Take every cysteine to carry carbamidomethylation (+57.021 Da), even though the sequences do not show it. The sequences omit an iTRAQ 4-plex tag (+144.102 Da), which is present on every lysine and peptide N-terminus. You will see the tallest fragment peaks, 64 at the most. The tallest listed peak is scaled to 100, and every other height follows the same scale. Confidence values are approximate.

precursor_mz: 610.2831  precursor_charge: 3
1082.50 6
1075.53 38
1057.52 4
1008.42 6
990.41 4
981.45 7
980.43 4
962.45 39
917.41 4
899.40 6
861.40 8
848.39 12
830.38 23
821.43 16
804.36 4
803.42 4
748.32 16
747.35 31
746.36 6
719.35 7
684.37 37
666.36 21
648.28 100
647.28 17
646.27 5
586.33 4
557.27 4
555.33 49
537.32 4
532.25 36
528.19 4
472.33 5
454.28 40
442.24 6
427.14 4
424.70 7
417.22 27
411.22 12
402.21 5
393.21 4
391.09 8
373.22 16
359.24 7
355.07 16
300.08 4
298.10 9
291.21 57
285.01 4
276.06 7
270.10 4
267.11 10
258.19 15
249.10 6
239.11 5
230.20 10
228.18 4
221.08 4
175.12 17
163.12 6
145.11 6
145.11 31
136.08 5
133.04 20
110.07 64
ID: IDCDVTCHETYK
Posterior probability: 0.99
Also possible: -
Precursor mass error: -5.5 ppm; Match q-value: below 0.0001; Protein: Kunitz-type protease inhibitor 4 (Spint4, Q9D263)
Ions assigned:
1082.50 6 = y7
1075.53 38 = none
1057.52 4 = none
1008.42 6 = b7
990.41 4 = b7-H2O
981.45 7 = y6
980.43 4 = a7
962.45 39 = none
917.41 4 = none
899.40 6 = none
861.40 8 = none
848.39 12 = b6
830.38 23 = b6-H2O
821.43 16 = y5
804.36 4 = none
803.42 4 = y5-H2O
748.32 16 = none
747.35 31 = b5
746.36 6 = none
719.35 7 = a5
684.37 37 = y4
666.36 21 = y4-H2O
648.28 100 = b4
647.28 17 = none
646.27 5 = none
586.33 4 = none
557.27 4 = none
555.33 49 = y3
537.32 4 = y3-H2O
532.25 36 = none
528.19 4 = int(TCHE)
472.33 5 = none
454.28 40 = y2
442.24 6 = none
427.14 4 = int(CHE)
424.70 7 = none
417.22 27 = none
411.22 12 = y5++
402.21 5 = y5-H2O++
393.21 4 = none
391.09 8 = int(DCD)
373.22 16 = b2
359.24 7 = none
355.07 16 = none
300.08 4 = none
298.10 9 = int(CH)
291.21 57 = y1
285.01 4 = none
276.06 7 = int(DC)
270.10 4 = int(CH-CO)
267.11 10 = int(HE)
258.19 15 = b1
249.10 6 = int(HE-H2O)
239.11 5 = int(HE-CO)
230.20 10 = a1
228.18 4 = none
221.08 4 = none
175.12 17 = none
163.12 6 = none
145.11 6 = none
145.11 31 = cleaved tag
136.08 5 = Y immonium
133.04 20 = C(cam) immonium
110.07 64 = H immonium

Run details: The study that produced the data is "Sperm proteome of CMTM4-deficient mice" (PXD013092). The sample was taken from Mus musculus. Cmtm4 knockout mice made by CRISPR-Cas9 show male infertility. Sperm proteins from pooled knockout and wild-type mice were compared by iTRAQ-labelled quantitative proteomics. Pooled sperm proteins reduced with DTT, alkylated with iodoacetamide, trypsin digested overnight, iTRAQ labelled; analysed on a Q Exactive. Recorded for this sample: material: sperm; itraq mix: Cmtm4 knockout and wild type. Protease: trypsin. The instrument in this experiment was Q Exactive.